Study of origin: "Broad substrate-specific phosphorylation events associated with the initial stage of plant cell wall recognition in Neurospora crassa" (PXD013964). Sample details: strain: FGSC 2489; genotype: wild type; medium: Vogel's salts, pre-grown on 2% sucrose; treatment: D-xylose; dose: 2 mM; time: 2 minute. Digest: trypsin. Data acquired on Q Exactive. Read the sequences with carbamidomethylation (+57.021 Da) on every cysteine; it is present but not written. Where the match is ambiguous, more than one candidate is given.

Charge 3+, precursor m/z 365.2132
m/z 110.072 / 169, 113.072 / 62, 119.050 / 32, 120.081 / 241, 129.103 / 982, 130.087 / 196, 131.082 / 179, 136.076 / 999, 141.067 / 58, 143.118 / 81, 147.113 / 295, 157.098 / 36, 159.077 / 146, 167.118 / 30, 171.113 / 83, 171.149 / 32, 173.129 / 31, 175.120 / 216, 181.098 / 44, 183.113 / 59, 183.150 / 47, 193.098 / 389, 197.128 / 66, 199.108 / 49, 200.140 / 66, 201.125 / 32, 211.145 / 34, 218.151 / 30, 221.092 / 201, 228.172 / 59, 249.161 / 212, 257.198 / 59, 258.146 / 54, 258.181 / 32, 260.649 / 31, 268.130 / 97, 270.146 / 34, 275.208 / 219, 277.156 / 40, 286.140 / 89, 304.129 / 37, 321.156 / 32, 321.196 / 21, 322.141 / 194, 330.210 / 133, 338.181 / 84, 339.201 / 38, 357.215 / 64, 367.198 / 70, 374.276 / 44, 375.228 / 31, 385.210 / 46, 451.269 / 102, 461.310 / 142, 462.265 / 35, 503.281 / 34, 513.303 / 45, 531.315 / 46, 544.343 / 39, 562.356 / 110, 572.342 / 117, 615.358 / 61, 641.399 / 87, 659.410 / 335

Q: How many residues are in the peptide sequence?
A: It contains 10 residues.

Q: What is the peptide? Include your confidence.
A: TGYLPTSVKK
Confidence in the match: 0.99

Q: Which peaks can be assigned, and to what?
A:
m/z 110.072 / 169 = unassigned, 113.072 / 62 = unassigned, 119.050 / 32 = unassigned, 120.081 / 241 = unassigned, 129.103 / 982 = y1-H2O, 130.087 / 196 = y1-NH3, 131.082 / 179 = a2, 136.076 / 999 = immonium Y, 141.067 / 58 = b2-H2O, 143.118 / 81 = unassigned, 147.113 / 295 = y1, 157.098 / 36 = unassigned, 159.077 / 146 = b2, 167.118 / 30 = unassigned, 171.113 / 83 = int. PT-CO, 171.149 / 32 = unassigned, 173.129 / 31 = unassigned, 175.120 / 216 = unassigned, 181.098 / 44 = int. PT-H2O, 183.113 / 59 = unassigned, 183.150 / 47 = int. LP-CO, 193.098 / 389 = int. GY-CO, 197.128 / 66 = unassigned, 199.108 / 49 = int. PT, 200.140 / 66 = unassigned, 201.125 / 32 = unassigned, 211.145 / 34 = int. LP, 218.151 / 30 = unassigned, 221.092 / 201 = int. GY, 228.172 / 59 = int. VK, 249.161 / 212 = int. YL-CO, 257.198 / 59 = y2-H2O, 258.146 / 54 = unassigned, 258.181 / 32 = y2-NH3, 260.649 / 31 = unassigned, 268.130 / 97 = int. PTS-H2O, 270.146 / 34 = unassigned, 275.208 / 219 = y2, 277.156 / 40 = int. YL, 286.140 / 89 = int. PTS, 304.129 / 37 = b3-H2O, 321.156 / 32 = unassigned, 321.196 / 21 = unassigned, 322.141 / 194 = b3, 330.210 / 133 = y6++, 338.181 / 84 = unassigned, 339.201 / 38 = unassigned, 357.215 / 64 = unassigned, 367.198 / 70 = unassigned, 374.276 / 44 = y3, 375.228 / 31 = unassigned, 385.210 / 46 = int. PTSV, 451.269 / 102 = unassigned, 461.310 / 142 = y4, 462.265 / 35 = unassigned, 503.281 / 34 = unassigned, 513.303 / 45 = int. PTSVK, 531.315 / 46 = unassigned, 544.343 / 39 = y5-H2O, 562.356 / 110 = y5, 572.342 / 117 = unassigned, 615.358 / 61 = unassigned, 641.399 / 87 = y6-H2O, 659.410 / 335 = y6

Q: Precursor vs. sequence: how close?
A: The error is -0.1 ppm, given a calculated m/z of 365.2132.

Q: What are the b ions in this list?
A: b2 and b3.

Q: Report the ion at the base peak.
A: m/z 136.076 is immonium Y: the immonium ion of tyrosine.

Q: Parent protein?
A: Large ribosomal subunit protein uL22m (mrpl22, Q7S5N0), residues 191 to 200.